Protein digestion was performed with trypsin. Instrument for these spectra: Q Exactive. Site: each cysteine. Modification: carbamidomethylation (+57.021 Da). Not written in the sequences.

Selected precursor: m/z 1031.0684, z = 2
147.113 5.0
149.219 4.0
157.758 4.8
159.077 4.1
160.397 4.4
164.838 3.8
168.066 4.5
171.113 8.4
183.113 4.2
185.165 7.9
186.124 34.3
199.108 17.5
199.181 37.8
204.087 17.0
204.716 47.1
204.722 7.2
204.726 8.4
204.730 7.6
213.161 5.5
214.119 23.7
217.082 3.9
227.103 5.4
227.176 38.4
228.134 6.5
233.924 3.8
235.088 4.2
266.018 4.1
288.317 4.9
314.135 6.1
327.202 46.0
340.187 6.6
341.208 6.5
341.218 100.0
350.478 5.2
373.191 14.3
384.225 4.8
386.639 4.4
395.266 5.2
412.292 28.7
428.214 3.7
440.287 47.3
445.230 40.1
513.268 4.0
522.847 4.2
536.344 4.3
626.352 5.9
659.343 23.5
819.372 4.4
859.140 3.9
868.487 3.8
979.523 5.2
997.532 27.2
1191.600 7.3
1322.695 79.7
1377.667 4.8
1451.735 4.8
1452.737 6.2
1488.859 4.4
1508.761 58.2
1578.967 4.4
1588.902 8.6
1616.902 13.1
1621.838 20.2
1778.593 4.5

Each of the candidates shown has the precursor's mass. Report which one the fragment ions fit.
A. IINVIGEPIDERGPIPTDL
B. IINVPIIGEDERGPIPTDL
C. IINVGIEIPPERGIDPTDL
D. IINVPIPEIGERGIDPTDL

A
b and y ions matched in the spectrum: 11 for A, 8 for B, 8 for C and 6 for D.

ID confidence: secure
Peak labels:
- 171.11: int. IG
- 185.17: int. VI-CO
- 186.12: int. NV-CO
- 199.11: int. PT
- 199.18: a2
- 213.16: int. VI
- 214.12: int. NV
- 217.08: int. TD
- 227.10: int. EP
- 227.18: b2
- 228.13: int. IN
- 314.14: int. PTD
- 327.20: int. INV
- 340.19: int. EPI
- 341.22: b3
- 384.23: int. NVIG
- 412.29: a4
- 440.29: b4
- 445.23: y4
- 536.34: b5-NH3
- 868.49: y8
- 979.52: y9-H2O
- 997.53: y9
- 1322.70: y12
- 1451.74: y13
- 1452.74: y13 M+1
- 1508.76: y14
- 1588.90: a15
- 1616.90: b15
- 1621.84: y15